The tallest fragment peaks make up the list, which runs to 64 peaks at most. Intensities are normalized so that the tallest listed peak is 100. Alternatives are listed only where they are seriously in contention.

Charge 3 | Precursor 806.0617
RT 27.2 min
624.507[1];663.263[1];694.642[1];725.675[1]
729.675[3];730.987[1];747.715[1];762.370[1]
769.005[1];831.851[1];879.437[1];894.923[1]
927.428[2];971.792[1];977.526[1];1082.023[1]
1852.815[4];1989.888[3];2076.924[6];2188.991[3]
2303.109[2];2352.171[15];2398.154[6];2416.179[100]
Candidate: ILLSHTDGNFM[+15.9949]GHVQQTM[+15.9949]GAVK
Confidence: 0.60
Other possibilities: other [0.40]
Fragment assignments:
2416.179	precursor
2076.924	y19
1852.815	y17
1989.888	y18
2303.109	y21
977.526	y9

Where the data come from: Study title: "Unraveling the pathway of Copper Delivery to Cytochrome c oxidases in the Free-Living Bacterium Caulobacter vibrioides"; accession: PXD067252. The sample derives from Caulobacter vibrioides NA1000. The sample: strain: NA1000; material: whole cells. Enzymatic digestion was performed using trypsin. Spectra from timsTOF Pro.